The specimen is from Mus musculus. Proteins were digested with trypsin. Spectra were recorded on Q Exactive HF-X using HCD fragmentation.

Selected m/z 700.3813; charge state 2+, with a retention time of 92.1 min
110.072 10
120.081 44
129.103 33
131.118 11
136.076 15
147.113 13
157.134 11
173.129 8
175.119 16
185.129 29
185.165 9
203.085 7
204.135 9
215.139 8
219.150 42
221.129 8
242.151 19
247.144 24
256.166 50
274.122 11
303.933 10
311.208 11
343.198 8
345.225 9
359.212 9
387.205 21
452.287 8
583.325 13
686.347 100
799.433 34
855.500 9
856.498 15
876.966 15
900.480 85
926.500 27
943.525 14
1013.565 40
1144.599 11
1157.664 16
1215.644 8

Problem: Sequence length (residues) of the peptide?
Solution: 13 amino acid residues.

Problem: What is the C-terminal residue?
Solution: R (arginine).

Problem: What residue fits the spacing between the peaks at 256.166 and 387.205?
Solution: They sit 131.039 apart, and that matches methionine (M) (residue mass 131.040).

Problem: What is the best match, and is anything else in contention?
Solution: LAAMLTLPEDVAR [probable, 90%]

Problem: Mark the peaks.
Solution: 157.13 a2, 175.12 y1, 185.13 b2, 203.09 int. AM, 215.14 int. LT, 256.17 b3, 274.12 int. AAM, 345.23 y3, 359.21 a4, 387.21 b4, 583.33 b6-H2O, 686.35 y6, 799.43 y7, 900.48 y8, 1013.57 y9, 1144.60 y10, 1215.64 y11